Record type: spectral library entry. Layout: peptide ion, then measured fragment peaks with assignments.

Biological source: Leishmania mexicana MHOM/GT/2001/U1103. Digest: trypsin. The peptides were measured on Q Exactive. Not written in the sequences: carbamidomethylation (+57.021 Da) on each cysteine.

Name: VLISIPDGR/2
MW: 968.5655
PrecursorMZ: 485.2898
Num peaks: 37
70.07 10 immonium P
72.08 39 immonium V
74.06 24
84.05 2
86.10 100 immonium L/I
87.06 11
120.08 15
129.07 6
129.10 3
136.08 19
158.09 6 y(1)-NH3
159.09 1
171.08 9
175.12 19 y(1)
177.10 1
185.16 61 a(2)
189.09 10
199.18 6
201.12 4 internal-IS
213.16 39 b(2)
217.08 11
230.08 1
232.14 51 y(2)
234.12 4
249.16 1
269.09 1
331.12 2
379.21 20
395.27 2 b(4)-H2O
427.19 11 y(4)-NH3
444.22 26 y(4)
492.29 15
557.30 6 y(5)
639.36 9
644.33 41 y(6)
753.40 12
757.42 32 y(7)
Reliability: secure

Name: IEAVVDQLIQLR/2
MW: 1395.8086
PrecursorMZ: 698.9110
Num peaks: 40
102.06 11 immonium E
120.08 51
129.10 18
130.09 45
136.08 26
143.12 13 internal-AV-CO
157.10 12
159.08 10
169.13 6
171.11 7 internal-AV
175.11 60
185.09 10
197.13 12
201.09 7 internal-EA
203.10 13
215.14 54 a(2)
232.14 11
233.16 11
239.09 11
242.11 7
243.13 100 b(2)
261.16 6
314.12 35
314.17 71 b(3)
326.12 18
343.15 13
345.23 19
416.26 11 y(3)
474.27 24
529.34 18 y(4)
637.33 44
638.33 7
642.43 7 y(5)
770.49 29 y(6)
885.51 57 y(7)
984.59 65 y(8)
1007.46 23
1083.64 19 y(9)
1154.68 33 y(10)
1193.53 35
Reliability: secure

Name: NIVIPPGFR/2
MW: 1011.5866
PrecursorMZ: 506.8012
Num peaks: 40
72.08 39 immonium V
84.05 9
84.08 9
86.10 100 immonium L/I
87.04 2
88.04 4
89.06 17
101.07 5
102.06 10
120.08 19 immonium F
129.10 10
130.09 4
133.09 11
136.08 9
147.11 5
151.05 5
155.12 7
158.09 4 y(1)-NH3
159.09 12
171.15 3
173.09 3
175.12 27 y(1)
183.11 7
185.17 2
200.14 55 a(2)
201.09 5
228.13 34 b(2)
287.16 3 y(5)++
322.19 3 y(2)
327.20 14 b(3)
435.27 4
463.27 18
476.26 2 y(4)
489.27 15
556.29 6 y(5)-NH3
573.31 36 y(5)
629.39 2
686.40 15 y(6)
742.47 6
785.47 24 y(7)
Reliability: secure